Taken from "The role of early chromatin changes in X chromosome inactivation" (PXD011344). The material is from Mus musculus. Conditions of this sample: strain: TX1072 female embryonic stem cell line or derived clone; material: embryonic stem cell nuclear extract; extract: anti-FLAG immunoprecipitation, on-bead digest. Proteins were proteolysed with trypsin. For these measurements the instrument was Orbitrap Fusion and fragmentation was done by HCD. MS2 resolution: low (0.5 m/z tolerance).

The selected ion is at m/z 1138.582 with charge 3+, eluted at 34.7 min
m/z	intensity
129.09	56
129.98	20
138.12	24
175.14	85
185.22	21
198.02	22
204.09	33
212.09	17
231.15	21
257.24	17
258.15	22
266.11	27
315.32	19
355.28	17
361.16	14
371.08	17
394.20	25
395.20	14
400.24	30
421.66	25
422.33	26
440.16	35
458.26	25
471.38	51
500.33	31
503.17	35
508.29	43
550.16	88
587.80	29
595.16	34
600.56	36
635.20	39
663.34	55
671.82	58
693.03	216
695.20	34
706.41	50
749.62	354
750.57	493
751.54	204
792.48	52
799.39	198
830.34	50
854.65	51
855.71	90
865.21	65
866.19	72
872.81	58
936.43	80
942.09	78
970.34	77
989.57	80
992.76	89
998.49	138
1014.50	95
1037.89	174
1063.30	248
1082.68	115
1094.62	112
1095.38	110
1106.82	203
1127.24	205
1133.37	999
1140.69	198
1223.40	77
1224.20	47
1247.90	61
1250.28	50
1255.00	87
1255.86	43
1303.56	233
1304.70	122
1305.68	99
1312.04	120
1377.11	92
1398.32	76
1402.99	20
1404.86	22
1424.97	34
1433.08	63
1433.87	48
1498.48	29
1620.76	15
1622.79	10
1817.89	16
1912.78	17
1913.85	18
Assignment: LNGHQLENHALKVSYIPDEQITQGPENGRR (confidence 0.90)
Elemental formula: C146H233N47O48
Matched intensity: 42%
Backbone bonds with an ion: 12 of 29
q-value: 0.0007
Source protein: Insulin-like growth factor 2 mRNA-binding protein 1 (Igf2bp1, O88477)
Location: 139-168
Residues whose order the peaks leave open: L1-H4, H9-Y15, E19-Q20, T22-R29
Annotated peaks:
y1+: 175.14
a4+: 394.20
b4+: 422.33
b5+: 550.16
b6+: 663.34
y12++: 693.03
y13++: 750.57
b7+: 792.48
y14++: 799.39
y15++: 855.71
y26+++: 998.49
y9+: 1014.50
y27-H2O+++: 1037.89
y10+: 1127.24
precursor-NH3+++: 1133.37
y22++: 1255.00
y23++: 1312.04
b16+: 1817.89